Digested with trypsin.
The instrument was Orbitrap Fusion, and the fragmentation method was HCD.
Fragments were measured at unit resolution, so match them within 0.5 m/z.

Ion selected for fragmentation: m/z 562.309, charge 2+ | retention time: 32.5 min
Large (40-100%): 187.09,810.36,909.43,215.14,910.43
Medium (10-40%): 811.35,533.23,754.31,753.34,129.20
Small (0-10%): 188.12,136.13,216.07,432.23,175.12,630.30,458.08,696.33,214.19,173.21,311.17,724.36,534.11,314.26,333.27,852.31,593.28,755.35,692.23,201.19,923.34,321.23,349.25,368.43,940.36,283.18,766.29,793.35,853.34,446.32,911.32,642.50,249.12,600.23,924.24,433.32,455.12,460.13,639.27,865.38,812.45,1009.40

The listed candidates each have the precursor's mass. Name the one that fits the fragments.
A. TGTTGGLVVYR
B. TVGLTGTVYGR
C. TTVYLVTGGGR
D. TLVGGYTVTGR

(D)
Per candidate, the matched b and y ions number 1 for A, 6 for B, 1 for C and 12 for D.

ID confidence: confident
Explained peaks:
| m/z | ion |
|---|---|
| 136.13 | imm. Y |
| 175.12 | y1+ |
| 187.09 | a2+ |
| 214.19 | y2-H2O+ |
| 215.14 | b2+ |
| 314.26 | b3+ |
| 333.27 | y3+ |
| 432.23 | y4+ |
| 433.32 | y4+ 13C |
| 533.23 | y5+ |
| 534.11 | y5+ 13C |
| 692.23 | b7+ |
| 696.33 | y6+ |
| 753.34 | y7+ |
| 793.35 | y8-NH3+ |
| 810.36 | y8+ |
| 811.35 | y8+ 13C |
| 909.43 | y9+ |
| 910.43 | y9+ 13C |